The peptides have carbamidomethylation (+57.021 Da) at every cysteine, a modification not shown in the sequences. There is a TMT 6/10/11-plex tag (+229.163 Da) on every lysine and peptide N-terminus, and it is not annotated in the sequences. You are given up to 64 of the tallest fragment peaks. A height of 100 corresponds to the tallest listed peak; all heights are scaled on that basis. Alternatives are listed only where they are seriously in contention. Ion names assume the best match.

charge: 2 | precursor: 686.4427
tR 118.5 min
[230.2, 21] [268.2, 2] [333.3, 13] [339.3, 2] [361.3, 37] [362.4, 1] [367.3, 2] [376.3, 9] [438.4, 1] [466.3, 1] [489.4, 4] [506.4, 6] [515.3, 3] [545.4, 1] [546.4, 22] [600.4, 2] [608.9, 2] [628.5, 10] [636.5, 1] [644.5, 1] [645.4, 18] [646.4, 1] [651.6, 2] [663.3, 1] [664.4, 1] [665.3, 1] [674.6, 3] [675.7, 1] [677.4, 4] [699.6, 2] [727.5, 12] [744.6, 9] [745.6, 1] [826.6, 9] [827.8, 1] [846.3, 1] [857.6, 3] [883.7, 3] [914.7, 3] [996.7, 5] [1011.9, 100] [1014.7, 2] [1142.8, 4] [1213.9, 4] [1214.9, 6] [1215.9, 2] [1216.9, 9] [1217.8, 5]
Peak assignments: {"376.3": "y1", "489.4": "y2", "546.4": "y3", "645.4": "y4", "744.6": "y5", "857.6": "y6", "914.7": "y7", "1011.9": "y8", "506.4": "y8++", "361.3": "b1", "515.3": "b3", "628.5": "b4", "727.5": "b5", "826.6": "b6", "883.7": "b7", "996.7": "b8", "333.3": "a1", "699.6": "a5", "677.4": "parent-H2O++", "362.4": "b1 isotope", "646.4": "y4 isotope", "745.6": "y5 isotope"}
Proposed peptide: MPGLVVGLK
Reliability: 0.99
Mods: only the fixed ones; Precursor mass error: -1.2 ppm; Backbone bonds with an ion: 8 of 8; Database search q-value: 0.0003; Order not fixed by the main ion series: none

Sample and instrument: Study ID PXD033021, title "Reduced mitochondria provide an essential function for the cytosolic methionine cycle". The sample was taken from Paratrimastix pyriformis. Experimental condition: material: cells; tmt channels: differential centrifugation subcellular fractions (LOPIT). Protein cleavage by trypsin. Spectra from Orbitrap Fusion, fragmentation method CID. MS2 resolution: low (0.5 m/z tolerance).